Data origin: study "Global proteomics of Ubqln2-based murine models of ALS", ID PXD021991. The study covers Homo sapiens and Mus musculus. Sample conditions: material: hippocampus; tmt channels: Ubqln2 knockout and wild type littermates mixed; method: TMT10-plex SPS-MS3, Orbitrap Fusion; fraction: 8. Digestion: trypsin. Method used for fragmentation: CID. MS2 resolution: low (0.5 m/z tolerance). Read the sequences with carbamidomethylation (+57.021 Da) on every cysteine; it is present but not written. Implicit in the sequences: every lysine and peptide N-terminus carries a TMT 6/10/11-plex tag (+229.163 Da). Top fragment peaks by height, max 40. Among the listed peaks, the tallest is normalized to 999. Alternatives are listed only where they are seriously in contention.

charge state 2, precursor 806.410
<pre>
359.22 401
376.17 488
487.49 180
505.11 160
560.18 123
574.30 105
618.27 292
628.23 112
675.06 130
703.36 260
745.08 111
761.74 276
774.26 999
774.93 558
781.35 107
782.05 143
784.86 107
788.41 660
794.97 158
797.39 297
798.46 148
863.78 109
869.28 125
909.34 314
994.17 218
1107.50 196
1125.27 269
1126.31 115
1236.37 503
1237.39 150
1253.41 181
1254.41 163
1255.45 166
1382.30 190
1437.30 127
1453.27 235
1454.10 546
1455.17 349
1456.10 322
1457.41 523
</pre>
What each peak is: 359.22: b(1)+, 376.17: y(1)+, 505.11: y(2)+, 574.30: b(3)+, 618.27: y(3)+, 703.36: b(4)+, 797.39: parent-H2O++, 909.34: y(5)+, 994.17: b(6)+, 1107.50: b(7)+ or y(7)-H2O+, 1125.27: y(7)+, 1126.31: y(7)+ iso1, 1236.37: b(8)+, 1237.39: b(8)+ iso1, 1253.41: y(8)+, 1254.41: y(8)+ iso1
Putative IDs:
- EQSECMLEK (high)
Modified residues: only the fixed ones | Chemical formula: C61[13C]8H116N14[15N]2O23S2 | Calculated mass: 1610.8050 Da | Explained intensity: 39% | Backbone bonds with an ion: 7 of 8 | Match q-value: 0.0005 | Protein match: Heat shock 70 kDa protein 12B (Hspa12b, Q9CZJ2) | Location: 190-198 | Measured neutral mass: 1610.805 Da | Order not fixed by the main ion series: C5-M6